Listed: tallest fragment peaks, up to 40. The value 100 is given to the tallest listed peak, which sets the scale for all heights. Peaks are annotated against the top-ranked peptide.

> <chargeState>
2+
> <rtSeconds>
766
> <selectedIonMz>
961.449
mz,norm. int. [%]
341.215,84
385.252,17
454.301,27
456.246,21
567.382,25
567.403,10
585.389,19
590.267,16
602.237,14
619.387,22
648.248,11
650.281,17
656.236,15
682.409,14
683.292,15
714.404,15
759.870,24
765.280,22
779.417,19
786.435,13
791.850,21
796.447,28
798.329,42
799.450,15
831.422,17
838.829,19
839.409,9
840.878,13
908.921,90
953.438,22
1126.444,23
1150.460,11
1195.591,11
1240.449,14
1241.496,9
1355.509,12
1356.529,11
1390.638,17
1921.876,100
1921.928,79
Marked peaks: 1921.876: precursor, 341.215: b3, 798.329: y6, 796.447: b7, 454.301: b4, 567.382: b5, 1126.444: y9, 779.417: b7-NH3, 683.292: y5, 682.409: b6, 840.878: y14 2+, 1355.509: y11
Best candidate: [Carbamidomethyl]-ALVLLDNPC[Carbamidomethyl]ADETDYR [leaning, 70%]
Precursor neutral mass: 1920.883 Da

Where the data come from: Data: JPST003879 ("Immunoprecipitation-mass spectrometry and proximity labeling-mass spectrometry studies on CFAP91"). Source species: Mus musculus. The study asks which proteins interact with or lie close to the radial spoke 3 protein CFAP91 in mouse testis and sperm. Testis lysates from wild-type mice and from Cfap91 knockout mice rescued with a CFAP91-BioID2-3xFLAG transgene were immunoprecipitated with anti-FLAG. Sperm from the same genotypes were biotin-labelled and streptavidin pull-downs were analysed by LC-MS/MS. Peptides were generated by digestion with trypsin.